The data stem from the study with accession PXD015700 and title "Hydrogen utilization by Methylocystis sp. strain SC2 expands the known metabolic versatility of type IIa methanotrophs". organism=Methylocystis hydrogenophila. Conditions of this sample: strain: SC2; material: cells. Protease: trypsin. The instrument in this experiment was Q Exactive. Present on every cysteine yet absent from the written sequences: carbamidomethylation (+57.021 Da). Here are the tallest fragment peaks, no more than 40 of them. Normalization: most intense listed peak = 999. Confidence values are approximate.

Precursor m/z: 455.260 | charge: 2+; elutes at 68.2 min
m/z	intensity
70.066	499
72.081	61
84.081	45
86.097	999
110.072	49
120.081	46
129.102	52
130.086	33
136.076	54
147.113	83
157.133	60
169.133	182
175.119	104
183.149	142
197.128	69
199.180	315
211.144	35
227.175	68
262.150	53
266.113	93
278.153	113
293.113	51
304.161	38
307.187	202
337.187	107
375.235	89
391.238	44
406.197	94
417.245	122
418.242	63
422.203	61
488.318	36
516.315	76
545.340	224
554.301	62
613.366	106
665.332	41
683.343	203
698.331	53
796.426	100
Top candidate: [Gln->pyro-Glu]-QGPVGLISR
Probability correct: 90%
Mods: cyclisation to pyroglutamate on the N-terminus | Share of listed intensity explained: 50% | Bonds covered: 6 of 8 | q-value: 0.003 | Residues whose order the peaks leave open: Q1-P3
Peak identities:
70.066	499	immonium P
72.081	61	immonium V
84.081	45	unknown
86.097	999	immonium L/I
110.072	49	unknown
120.081	46	unknown
129.102	52	unknown
130.086	33	unknown
136.076	54	unknown
147.113	83	unknown
157.133	60	unknown
169.133	182	int(PV-CO)
175.119	104	y1
183.149	142	unknown
197.128	69	int(PV)
199.180	315	unknown
211.144	35	unknown
227.175	68	unknown
262.150	53	y2
266.113	93	b3
278.153	113	unknown
293.113	51	unknown
304.161	38	unknown
307.187	202	unknown
337.187	107	unknown
375.235	89	y3
391.238	44	unknown
406.197	94	unknown
417.245	122	unknown
418.242	63	unknown
422.203	61	b5
488.318	36	y4
516.315	76	unknown
545.340	224	y5
554.301	62	unknown
613.366	106	unknown
665.332	41	unknown
683.343	203	unknown
698.331	53	unknown
796.426	100	unknown
Probable co-eluting peptide: LLEYLMK (2+), giving y1 = 147.113, b2 = 227.175, y2 = 278.153, y3 = 391.238, y4 = 554.301, y5 = 683.343, y6 = 796.426